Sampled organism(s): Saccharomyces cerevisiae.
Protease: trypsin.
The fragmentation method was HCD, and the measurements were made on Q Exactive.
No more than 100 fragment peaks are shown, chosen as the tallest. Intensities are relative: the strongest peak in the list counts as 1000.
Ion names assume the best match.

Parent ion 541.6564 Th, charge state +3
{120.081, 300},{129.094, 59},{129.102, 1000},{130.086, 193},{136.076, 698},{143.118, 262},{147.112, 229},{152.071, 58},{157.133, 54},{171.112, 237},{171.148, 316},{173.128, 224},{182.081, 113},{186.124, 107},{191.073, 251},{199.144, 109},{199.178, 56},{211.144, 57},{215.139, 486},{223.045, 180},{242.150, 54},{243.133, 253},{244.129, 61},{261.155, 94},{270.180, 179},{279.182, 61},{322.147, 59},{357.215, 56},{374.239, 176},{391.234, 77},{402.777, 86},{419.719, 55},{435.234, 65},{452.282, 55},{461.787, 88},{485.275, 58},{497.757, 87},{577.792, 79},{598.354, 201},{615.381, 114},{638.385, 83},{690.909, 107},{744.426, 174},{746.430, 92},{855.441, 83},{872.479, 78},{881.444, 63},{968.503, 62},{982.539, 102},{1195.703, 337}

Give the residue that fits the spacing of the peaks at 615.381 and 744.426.
The gap equals 129.045 and corresponds to glutamate (E), which has a residue mass of 129.043.

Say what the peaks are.
147.112: y1, 261.155: y2, 374.239: y3, 615.381: y5, 744.426: y6, 872.479: y7, 1195.703: y10, 598.354: y10^2+, 690.909: y12^2+, 243.133: b2, 638.385: b6, 129.102: y1-H2O, 130.086: y1-NH3, 244.129: y2-NH3, 357.215: y3-NH3, 485.275: y4-NH3, 746.430: y13-H2O^2+, 215.139: a2

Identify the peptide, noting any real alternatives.
IEGKPLLQELQLNK [99%]